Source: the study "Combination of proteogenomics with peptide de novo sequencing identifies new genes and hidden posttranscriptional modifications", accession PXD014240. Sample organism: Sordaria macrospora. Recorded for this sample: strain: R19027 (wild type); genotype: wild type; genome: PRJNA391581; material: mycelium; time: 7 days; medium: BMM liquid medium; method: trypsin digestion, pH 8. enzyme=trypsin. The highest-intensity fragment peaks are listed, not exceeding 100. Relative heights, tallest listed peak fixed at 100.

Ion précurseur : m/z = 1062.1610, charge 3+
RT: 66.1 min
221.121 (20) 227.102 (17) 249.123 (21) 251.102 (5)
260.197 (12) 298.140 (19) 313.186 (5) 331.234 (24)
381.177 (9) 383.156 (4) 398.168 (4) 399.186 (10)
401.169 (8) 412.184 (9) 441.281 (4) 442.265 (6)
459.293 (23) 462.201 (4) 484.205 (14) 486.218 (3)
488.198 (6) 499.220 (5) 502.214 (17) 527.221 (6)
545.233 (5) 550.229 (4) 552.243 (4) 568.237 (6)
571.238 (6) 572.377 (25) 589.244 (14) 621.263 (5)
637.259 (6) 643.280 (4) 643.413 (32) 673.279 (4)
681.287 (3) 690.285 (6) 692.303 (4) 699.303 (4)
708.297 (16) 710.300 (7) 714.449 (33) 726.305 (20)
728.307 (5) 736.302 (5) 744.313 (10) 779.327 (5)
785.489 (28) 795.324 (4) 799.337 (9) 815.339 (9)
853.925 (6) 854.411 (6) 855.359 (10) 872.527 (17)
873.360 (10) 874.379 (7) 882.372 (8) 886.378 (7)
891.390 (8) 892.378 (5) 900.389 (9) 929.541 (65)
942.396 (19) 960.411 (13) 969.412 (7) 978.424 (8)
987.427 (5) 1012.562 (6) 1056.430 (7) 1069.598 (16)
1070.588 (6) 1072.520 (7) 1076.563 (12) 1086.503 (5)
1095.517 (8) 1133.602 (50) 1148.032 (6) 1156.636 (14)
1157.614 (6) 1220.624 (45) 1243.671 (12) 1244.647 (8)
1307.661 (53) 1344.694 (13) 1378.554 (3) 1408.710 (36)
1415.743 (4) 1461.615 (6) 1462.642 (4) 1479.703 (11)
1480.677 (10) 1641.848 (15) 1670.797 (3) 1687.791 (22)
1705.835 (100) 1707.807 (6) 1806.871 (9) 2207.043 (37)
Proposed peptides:
1) TFYSSSAFSPSSETPEATSSGM[Oxidation]GSAAALQALK: almost certain
PTMs: oxidation on M22
Chemical formula: C136H210N34O52S
Monoisotopic mass: 3183.4554 Da
Intensity explained: 68%
Bond coverage: 23 of 31
Protein match: DUF7721 domain-containing protein (SMACR_00186, A0A8S9A4J2)
Order not shown by the fragments: T1-F2, P10-E13, P15-A17, L31-K32
Peak annotations:
mz,ion
227.102,PE internal
249.123,b2
251.102,YS internal
260.197,y2
298.140,PEA internal
313.186,ALQ internal
331.234,y3
398.168,FYS internal
399.186,TPEA internal
401.169,PSSE internal
412.184,b3
441.281,y4-H2O
442.265,y4-NH3
459.293,y4
486.218,PEATS internal
499.220,b4
502.214,PSSET internal
568.237,b5-H2O
572.377,y5
643.413,y6
673.279,b6
714.449,y7
726.305,b7-H2O
744.313,b7
785.489,y8
872.527,y9
891.390,b8
929.541,y10
960.411,b9-H2O
978.424,b9
1069.598,y12-CH4SO
1076.563,y11
1095.517,y23-NH3 2+
1133.602,y12
1156.636,y13-CH4SO
1220.624,y13
1243.671,y14-CH4SO
1307.661,y14
1408.710,y15
1415.743,y16-CH4SO
1461.615,b14-H2O
1641.848,y18-CH4SO
1705.835,y18
1806.871,y19
2207.043,y23